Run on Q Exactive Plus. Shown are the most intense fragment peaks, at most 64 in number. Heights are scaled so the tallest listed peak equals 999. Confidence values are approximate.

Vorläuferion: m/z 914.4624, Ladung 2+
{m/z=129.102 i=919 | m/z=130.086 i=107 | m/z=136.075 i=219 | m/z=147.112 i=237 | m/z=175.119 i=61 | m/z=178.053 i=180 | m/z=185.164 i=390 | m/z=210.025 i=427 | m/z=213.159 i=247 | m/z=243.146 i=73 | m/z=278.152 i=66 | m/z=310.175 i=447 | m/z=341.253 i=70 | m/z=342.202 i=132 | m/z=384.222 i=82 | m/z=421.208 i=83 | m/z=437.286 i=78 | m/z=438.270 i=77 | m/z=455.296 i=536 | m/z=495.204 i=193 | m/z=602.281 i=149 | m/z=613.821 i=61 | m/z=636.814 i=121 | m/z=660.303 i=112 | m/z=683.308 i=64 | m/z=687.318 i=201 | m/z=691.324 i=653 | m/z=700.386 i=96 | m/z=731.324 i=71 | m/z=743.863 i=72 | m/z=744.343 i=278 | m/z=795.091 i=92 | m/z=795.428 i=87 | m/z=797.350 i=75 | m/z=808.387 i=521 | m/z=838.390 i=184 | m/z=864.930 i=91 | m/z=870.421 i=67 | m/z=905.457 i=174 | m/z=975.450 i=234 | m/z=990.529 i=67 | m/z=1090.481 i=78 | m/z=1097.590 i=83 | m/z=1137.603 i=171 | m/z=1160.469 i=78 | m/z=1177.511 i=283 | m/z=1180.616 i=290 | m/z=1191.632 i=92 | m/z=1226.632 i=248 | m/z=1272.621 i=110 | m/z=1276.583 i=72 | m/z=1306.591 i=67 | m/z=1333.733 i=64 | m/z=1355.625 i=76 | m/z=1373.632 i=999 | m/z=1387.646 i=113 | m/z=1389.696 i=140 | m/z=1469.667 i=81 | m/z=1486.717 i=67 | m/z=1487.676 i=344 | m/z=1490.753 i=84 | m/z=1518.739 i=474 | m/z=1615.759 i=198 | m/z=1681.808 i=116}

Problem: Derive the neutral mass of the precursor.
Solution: 1826.910 Da = 2 × (m/z − 1.00728).

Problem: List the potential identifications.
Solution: VIKNPVSDHFPVGC[+57.0215]MK (99%)

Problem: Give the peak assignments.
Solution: y12 1373.63, y1-H2O 129.10, y6 691.32, b4 455.30, y14^2 808.39, a2 185.16, y13 1487.68, y10 1177.51, y13^2 744.34, b2 213.16, y1 147.11, y8 975.45, y12^2 687.32, y14 1615.76, y4 495.20, y7 838.39, p-H2O^2 905.46, b10 1137.60, b15 1681.81, y1-NH3 130.09, y15^2 864.93, y13-H2O 1469.67, y9 1090.48, b4-H2O 437.29, b4-NH3 438.27, y12-H2O 1355.63, int KN 243.15, y11 1276.58, b3 341.25, b9 990.53, y2 278.15, int PVSDHF 683.31, b12 1333.73

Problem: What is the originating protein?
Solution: Ribosomal RNA small subunit methyltransferase NEP1 (Emg1, O35130), residues 158 to 173.

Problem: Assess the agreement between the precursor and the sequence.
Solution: The deviation from the calculated m/z of 914.4658 is -3.8 ppm.

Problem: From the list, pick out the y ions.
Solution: y1, y2, y4, y6, y7, y8, y9, y10, y11, y12, y13, y14 and y15.